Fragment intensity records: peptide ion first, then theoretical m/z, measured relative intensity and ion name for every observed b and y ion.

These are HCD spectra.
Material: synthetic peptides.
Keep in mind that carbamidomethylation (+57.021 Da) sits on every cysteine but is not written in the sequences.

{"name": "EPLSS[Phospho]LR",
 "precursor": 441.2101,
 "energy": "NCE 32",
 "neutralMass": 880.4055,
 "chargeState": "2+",
 "MZ": [655.317,542.233,455.201,376.689,328.162,288.203,227.103,175.119],
 "i": [41,38,20,17,7,71,4,100],
 "label": ["y5","y4","y3","y6 2+","y5 2+","y2","b2","y1"]}

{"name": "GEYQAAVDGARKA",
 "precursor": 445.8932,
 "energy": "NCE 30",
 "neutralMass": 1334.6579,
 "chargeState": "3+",
 "MZ": [986.538,858.479,787.442,716.405,617.337,575.304,502.310,493.773,445.288,429.743,394.225,374.251,358.706,350.135,309.172,251.658,218.150,187.071],
 "i": [2,73,44,48,100,64,70,37,5,84,38,5,36,9,16,18,5,58],
 "label": ["y10","y9","y8","y7","y6","y11 2+","y5","y10 2+","y4","y9 2+","y8 2+","y3","y7 2+","b3","y6 2+","y5 2+","y2","b2"]}

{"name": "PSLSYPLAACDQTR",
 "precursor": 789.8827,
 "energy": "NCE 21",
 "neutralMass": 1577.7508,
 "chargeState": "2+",
 "MZ": [1281.589,1194.557,1031.494,900.483,829.445,821.357,750.320,697.840,679.283,645.324,597.782,548.271,519.252,516.251,385.208,298.176],
 "i": [12,12,100,2,3,6,12,3,5,2,6,32,2,5,9,5],
 "label": ["y11","y10","y9","b9","b8","y7","y6","y12 2+","y5","b6","y10 2+","b5","y4","y9 2+","b4","b3"]}

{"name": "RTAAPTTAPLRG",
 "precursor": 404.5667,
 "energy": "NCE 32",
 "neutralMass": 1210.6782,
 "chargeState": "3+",
 "MZ": [715.410,699.378,614.362,598.331,528.296,513.314,497.283,442.277,400.230,345.224,329.193,257.161,249.145,232.140,221.642],
 "i": [6,6,24,7,4,29,1,97,100,11,13,2,1,3,21],
 "label": ["y7","b7","y6","b6","y11 2+","y5","b5","y4","b4","y3","b3","y5 2+","b5 2+","y2","y4 2+"]}

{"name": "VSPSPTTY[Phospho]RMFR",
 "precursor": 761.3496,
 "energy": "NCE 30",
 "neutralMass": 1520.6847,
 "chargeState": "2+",
 "MZ": [1347.580,1335.592,1238.539,1151.507,1054.454,953.406,852.359,711.815,668.299,619.773,576.257,371.193,322.187,187.108,175.119],
 "i": [2,3,3,13,2,1,2,34,100,7,26,1,2,3,5],
 "label": ["b11","y10","y9","y8","y7","y6","y5","y11 2+","y10 2+","y9 2+","y8 2+","b4","y2","b2","y1"]}

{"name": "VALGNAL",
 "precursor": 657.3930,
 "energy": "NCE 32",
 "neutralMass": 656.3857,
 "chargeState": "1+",
 "MZ": [558.325,526.298,487.287,455.261,374.203,341.218,317.182,284.197,203.139,171.113,132.102],
 "i": [11,53,43,32,20,22,22,25,39,100,4],
 "label": ["y6","b6","y5","b5","y4","b4","y3","b3","y2","b2","y1"]}

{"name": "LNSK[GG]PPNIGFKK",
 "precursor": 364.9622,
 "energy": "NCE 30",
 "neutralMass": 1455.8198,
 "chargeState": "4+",
 "MZ": [900.530,803.477,706.425,615.354,592.382,557.304,518.283,479.298,450.769,422.276,402.242,315.166,300.848,279.156,275.208,228.134,147.113],
 "i": [31,49,28,7,29,4,17,55,100,8,53,9,9,7,15,39,34],
 "label": ["y8","y7","y6","y10 2+","y5","b4","b9 2+","y4","y8 2+","y3","y7 2+","b3","y8 3+","b4 2+","y2","b2","y1"]}

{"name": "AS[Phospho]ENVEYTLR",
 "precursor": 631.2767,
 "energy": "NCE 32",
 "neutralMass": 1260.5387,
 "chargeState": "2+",
 "MZ": [1023.511,894.468,780.425,681.357,552.314,389.251,288.203,239.043,175.119],
 "i": [4,33,36,100,48,18,6,1,12],
 "label": ["y8","y7","y6","y5","y4","y3","y2","b2","y1"]}

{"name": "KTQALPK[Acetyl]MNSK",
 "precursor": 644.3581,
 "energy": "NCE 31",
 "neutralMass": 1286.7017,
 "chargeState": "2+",
 "MZ": [1159.614,1141.603,1058.566,1054.571,940.528,930.508,859.471,809.488,746.387,649.334,542.330,479.228,429.246,348.188,234.145,230.150,147.113],
 "i": [26,11,14,3,4,23,21,3,100,3,20,11,2,11,10,4,15],
 "label": ["y10","b10","y9","b9","b8","y8","y7","b7","y6","y5","b5","y4","b4","y3","y2","b2","y1"]}